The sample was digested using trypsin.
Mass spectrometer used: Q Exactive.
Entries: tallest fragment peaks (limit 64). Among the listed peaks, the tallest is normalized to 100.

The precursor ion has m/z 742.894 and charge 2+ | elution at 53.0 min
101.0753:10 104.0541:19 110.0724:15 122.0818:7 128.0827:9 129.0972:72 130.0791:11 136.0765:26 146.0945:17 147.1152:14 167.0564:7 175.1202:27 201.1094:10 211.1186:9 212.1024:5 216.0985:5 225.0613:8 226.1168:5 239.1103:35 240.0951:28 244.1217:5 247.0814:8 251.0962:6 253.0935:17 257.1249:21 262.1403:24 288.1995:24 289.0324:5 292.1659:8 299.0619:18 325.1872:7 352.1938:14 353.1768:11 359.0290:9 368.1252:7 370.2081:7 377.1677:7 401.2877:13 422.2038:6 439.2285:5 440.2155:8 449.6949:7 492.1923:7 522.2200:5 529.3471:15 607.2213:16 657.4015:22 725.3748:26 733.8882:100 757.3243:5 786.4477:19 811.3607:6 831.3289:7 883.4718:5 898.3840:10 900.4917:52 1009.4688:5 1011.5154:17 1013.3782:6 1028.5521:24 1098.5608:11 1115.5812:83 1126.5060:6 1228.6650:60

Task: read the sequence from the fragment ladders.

At charge 2+, a precursor m/z of 742.894 gives a neutral mass of 1483.773 Da.

Start at 19.018 (water plus a proton) and follow the y series from the C-terminus:
y1 175.1202: +156.1024 = R
y3 401.2877: +226.1675 = maybe L/I + L/I
y4 529.3471: +128.0594 = Q
y5 657.4015: +128.0544 = Q
y6 786.4477: +129.0462 = E
y7 900.4917: +114.0440 = N
y8 1028.5521: +128.0604 = Q
y9 1115.5812: +87.0291 = S
y10 1228.6650: +113.0838 = L/I
The whole peptide (MH+) lies 256.12 above the last y ion, matching maybe Q + Q

Stepping through the b ions from the N-terminus, beginning from a proton (1.007):
b2 257.1249: +256.1176 = maybe Q + Q
b3 370.2081: +113.0832 = L/I

Sequence with mass gaps: <256.1176>LSQNEQQ<226.1675>R. L stands for leucine or isoleucine, which have the same mass.

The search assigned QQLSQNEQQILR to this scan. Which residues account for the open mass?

256.1176 Da is QQ, whose residues add up to 256.117.
226.1675 Da is IL, whose residues add up to 226.168.
Whole peptide: calculated 1483.774 Da, measured 1483.773.

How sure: secure, 99%
Fragment matches:
175.1202	y1
216.0985	int SQ
240.0951	b2-NH3
257.1249	b2
370.2081	b3
401.2877	y3
439.2285	b4-H2O
440.2155	b4-NH3
529.3471	y4
657.4015	y5
733.8882	p-H2O++
786.4477	y6
811.3607	b7-NH3
883.4718	y7-NH3
900.4917	y7
1011.5154	y8-NH3
1028.5521	y8
1098.5608	y9-NH3
1115.5812	y9
1228.6650	y10